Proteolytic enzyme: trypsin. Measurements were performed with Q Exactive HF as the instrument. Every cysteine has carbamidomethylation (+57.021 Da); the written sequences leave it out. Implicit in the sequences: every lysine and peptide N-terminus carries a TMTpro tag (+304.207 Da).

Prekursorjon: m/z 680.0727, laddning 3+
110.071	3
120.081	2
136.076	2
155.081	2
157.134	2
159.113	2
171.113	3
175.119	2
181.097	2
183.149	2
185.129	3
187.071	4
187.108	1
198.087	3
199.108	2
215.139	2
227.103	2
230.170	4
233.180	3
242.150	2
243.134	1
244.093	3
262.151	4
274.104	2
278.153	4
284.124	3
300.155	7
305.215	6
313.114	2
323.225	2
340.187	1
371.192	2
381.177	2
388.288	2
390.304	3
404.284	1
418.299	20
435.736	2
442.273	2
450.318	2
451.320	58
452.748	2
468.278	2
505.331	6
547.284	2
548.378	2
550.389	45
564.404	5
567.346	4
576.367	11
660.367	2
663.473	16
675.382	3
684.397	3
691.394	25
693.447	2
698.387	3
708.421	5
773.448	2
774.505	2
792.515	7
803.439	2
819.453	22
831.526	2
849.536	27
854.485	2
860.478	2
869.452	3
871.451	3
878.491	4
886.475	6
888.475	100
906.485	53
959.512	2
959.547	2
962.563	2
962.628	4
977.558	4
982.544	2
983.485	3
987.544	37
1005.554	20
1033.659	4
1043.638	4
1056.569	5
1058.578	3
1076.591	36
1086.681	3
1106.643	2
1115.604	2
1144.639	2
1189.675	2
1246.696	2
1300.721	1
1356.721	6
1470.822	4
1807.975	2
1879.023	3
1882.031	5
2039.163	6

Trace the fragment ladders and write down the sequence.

Converting the precursor at m/z 680.0727 (3+) to neutral mass gives 2037.196 Da.

The y ions, taken from the C-terminus, build up from water plus a proton (19.018):
y1 451.320: +432.302 = K(+304.21)
y2 550.389: +99.069 = V
y3 663.473: +113.084 = L/I
y4 792.515: +129.042 = E
y5 849.536: +57.021 = G
y6 962.628: +113.092 = L/I
y7 1033.659: +71.031 = A
Difference between MH+ and the last y ion: 1004.54 = a gap (residues unknown)

b fragments, read from the N-terminus, starting with one proton (1.007):
b1 418.299: +417.292 = L/I with the terminal +304.21
b2 505.331: +87.032 = S
b3 576.367: +71.036 = A
b4 691.394: +115.027 = D
b5 819.453: +128.059 = Q
b6 906.485: +87.032 = S
b7 1005.554: +99.069 = V
b8 1076.591: +71.037 = A
b9 1189.675: +113.084 = L/I
b10 1246.696: +57.021 = G

Matched to ISADQSVALGELVK, 2037.197 Da calc. Caveat: nothing in these steps tells L from I.

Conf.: 99%
Interpreted peaks:
y1+ +K 451.320
y2+ +V 550.389
y3+ +L 663.473
y4+ +E 792.515
y5+ +G 849.536
y6+ +L 962.628
y7+ +A 1033.659
b1+ +I 418.299
b2+ +S 505.331
b3+ +A 576.367
b4+ +D 691.394
b5+ +Q 819.453
b6+ +S 906.485
b7+ +V 1005.554
b8+ +A 1076.591
b9+ +L 1189.675
b10+ +G 1246.696
y4-H2O+ 774.505
y5-H2O+ 831.526
b6-H2O+ 888.475
b7-H2O+ 987.544
b8-H2O+ 1058.578
b12-H2O+ 1470.822
a1+ 390.304
a3+ 548.378
a6+ 878.491
a7+ 977.558
AL-CO internal 157.134
SV-CO internal 159.113
VA internal 171.113
AL internal 185.129
AD internal 187.071
SV internal 187.108
EL-CO internal 215.139
ALG internal 242.150
EL internal 243.134
DQ internal 244.093
SAD internal 274.104
LGE internal 300.155
ALGE internal 371.192
intact tag 305.215